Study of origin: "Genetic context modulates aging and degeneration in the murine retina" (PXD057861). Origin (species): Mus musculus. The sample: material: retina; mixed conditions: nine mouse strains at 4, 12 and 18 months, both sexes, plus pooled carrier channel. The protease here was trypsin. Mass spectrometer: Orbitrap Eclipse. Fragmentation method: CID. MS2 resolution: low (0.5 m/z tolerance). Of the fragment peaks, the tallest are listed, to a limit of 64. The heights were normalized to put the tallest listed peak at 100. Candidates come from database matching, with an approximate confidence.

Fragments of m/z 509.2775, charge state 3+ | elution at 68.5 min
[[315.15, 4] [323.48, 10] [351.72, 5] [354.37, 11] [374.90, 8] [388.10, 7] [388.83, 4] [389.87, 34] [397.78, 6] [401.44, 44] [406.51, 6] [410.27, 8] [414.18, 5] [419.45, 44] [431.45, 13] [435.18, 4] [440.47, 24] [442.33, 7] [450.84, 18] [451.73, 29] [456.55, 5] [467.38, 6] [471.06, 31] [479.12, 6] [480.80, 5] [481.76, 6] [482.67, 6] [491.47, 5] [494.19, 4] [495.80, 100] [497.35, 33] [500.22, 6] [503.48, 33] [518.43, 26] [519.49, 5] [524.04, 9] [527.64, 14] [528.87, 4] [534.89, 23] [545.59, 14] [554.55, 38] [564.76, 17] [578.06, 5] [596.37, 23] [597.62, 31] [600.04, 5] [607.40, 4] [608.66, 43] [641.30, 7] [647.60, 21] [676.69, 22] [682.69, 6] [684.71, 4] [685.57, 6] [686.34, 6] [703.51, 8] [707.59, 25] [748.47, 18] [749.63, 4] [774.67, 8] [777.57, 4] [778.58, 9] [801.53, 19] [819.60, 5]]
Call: [+304.2071]-SSEVATEVPFR
How sure: firm, 99%
Alternative assignments: none in contention
Modifications: a TMTpro tag on the N-terminus | Elemental formula: C61[13C]7H109N15[15N]2O22 | Bonds covered: 7 of 10 | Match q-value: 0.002 | From protein: S-arrestin (Sag, P20443) | Position in protein: 345-355 | Species: Mus musculus | Measured neutral mass: 1524.811 Da | Cleavage: one end was not made by the enzyme | Residues whose order the peaks leave open: S1-E3, P9-F10
Matched peaks:
  374.90 y6(2+)
  389.87 b5(2+)
  419.45 y3
  431.45 b6-18(2+)
  440.47 b6(2+)
  503.48 p-18(3+)
  518.43 y4
  519.49 y4+i
  545.59 b8-18(2+)
  554.55 b8(2+)
  608.66 b3
  647.60 y5
  676.69 b10(2+)
  707.59 b4
  748.47 y6
  749.63 y6+i
  778.58 b5
  819.60 y7